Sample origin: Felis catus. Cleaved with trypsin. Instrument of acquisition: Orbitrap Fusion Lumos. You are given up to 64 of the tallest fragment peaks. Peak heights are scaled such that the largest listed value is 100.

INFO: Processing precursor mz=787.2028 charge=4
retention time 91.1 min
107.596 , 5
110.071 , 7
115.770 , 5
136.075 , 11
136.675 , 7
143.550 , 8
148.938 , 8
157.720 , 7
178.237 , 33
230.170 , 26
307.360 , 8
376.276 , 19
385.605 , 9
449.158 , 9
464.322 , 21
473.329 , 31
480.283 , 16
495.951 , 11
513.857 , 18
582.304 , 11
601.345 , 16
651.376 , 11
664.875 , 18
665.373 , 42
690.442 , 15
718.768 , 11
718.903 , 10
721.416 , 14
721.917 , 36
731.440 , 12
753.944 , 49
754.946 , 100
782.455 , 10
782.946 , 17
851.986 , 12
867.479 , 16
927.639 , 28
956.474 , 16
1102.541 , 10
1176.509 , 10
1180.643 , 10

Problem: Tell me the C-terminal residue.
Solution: Lysine [K].

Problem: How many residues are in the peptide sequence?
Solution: Its length is 18 residues.

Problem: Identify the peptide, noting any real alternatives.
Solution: (+229.16)-K(+229.16)NEELEQLYQEQEVPK(+229.16)PK(+229.16)
Conf.: 99%
Lower-ranked matches: none in contention

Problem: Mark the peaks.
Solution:
- y1, 376.276
- y2, 473.329
- y4, 927.639
- y4^2, 464.322
- y5^2, 513.857
- b4^2, 480.283
- b6^2, 601.345
- b7^2, 665.373
- b8^2, 721.917
- b10^2, 867.479
- precursor-NH3^4, 782.946
- Y immonium, 136.075
- whole tag, 230.170

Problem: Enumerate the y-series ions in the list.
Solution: y1, y2, y4 and y5.

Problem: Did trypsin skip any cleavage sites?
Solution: 1 found, after K1.

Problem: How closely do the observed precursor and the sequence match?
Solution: By calculation the m/z is 787.2033, which means an error of -0.7 ppm.

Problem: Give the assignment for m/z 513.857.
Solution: The ion y5^2 accounts for m/z 513.857: the last 5 residues (VPKPK), charge 2+.